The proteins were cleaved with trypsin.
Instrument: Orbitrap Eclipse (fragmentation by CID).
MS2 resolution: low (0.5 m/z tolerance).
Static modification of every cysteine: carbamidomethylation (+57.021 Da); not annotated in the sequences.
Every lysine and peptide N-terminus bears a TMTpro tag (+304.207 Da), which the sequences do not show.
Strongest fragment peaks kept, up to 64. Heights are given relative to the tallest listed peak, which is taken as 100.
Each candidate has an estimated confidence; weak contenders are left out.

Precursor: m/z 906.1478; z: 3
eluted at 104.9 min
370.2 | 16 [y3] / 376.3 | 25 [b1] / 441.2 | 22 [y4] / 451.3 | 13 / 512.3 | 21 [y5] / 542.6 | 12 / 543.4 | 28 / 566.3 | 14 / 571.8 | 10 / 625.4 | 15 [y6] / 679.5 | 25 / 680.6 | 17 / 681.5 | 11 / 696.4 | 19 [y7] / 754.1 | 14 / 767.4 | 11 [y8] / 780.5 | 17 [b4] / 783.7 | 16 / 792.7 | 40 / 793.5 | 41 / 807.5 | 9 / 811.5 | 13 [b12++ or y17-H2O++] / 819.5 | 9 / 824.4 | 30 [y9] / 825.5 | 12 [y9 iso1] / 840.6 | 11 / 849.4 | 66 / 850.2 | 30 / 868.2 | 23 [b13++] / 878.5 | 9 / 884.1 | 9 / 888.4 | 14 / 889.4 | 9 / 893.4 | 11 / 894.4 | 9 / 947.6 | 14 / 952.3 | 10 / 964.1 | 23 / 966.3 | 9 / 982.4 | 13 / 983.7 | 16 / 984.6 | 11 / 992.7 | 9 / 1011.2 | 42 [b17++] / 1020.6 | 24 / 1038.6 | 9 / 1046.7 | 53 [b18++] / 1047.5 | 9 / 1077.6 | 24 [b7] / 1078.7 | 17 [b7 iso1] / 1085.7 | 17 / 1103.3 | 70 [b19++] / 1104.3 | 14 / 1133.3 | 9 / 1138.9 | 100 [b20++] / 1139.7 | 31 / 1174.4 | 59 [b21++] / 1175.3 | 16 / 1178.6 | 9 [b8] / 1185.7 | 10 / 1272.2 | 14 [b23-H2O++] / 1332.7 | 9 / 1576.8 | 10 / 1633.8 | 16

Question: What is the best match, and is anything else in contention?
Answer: APCFPTVTSLQDLASGAALAATIH
Match probability: 99%

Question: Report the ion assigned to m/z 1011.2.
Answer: What appears at m/z 1011.2 is b17++, namely the first 17 residues (APCFPTVTSLQDLASGA), charge 2+.

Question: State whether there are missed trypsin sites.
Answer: Zero.